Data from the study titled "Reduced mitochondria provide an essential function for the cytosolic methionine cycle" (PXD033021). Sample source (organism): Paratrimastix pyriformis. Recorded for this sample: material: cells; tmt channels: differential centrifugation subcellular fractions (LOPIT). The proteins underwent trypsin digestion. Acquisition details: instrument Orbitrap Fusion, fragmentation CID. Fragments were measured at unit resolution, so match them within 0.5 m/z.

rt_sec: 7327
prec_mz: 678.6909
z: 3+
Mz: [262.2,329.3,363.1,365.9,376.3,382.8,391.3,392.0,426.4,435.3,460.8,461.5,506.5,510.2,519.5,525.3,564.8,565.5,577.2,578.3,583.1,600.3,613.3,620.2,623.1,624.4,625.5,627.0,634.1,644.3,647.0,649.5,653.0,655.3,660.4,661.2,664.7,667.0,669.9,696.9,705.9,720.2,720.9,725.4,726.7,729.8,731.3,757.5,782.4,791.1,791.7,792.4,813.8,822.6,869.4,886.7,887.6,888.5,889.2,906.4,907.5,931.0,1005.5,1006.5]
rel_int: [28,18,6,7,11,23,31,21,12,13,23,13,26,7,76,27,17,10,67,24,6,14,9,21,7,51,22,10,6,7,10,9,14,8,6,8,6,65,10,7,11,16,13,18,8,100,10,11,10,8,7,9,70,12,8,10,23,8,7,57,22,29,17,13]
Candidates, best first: {"[+229.1629]-VPVVTGSC[+57.0215]VDLTWESR": 0.99}
Modifications: a TMT 6/10/11-plex tag on the N-terminus and carbamidomethylation on C8 | Chemical formula: C86[13C]4H145N22[15N]O28S | Error: +2.7 ppm | Intensity explained: 51% | Bonds covered: 11 of 15 | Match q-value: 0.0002 | Protein match: Glyceraldehyde-3-phosphate dehydrogenase (GAPDH3, A0SNX1) | Residues: 249-264
Fragment annotation: 262.2 = y2, 391.3 = y3, 577.2 = y4, 906.4 = y7, 1005.5 = y8, 627.0 = y10^2+, 655.3 = y11^2+, 705.9 = y12^2+, 329.3 = b1, 525.3 = b3, 624.4 = b4, 725.4 = b5, 782.4 = b6, 869.4 = b7, 564.8 = b9^2+, 729.8 = b12^2+, 822.6 = b13^2+, 660.4 = y5-H2O, 661.2 = y5-NH3, 696.9 = y12-H2O^2+, 506.5 = b8-H2O^2+, 613.3 = b10-H2O^2+, 669.9 = b11-H2O^2+, 578.3 = y4 13C, 625.5 = b4 13C, 907.5 = y7 13C, 1006.5 = y8 13C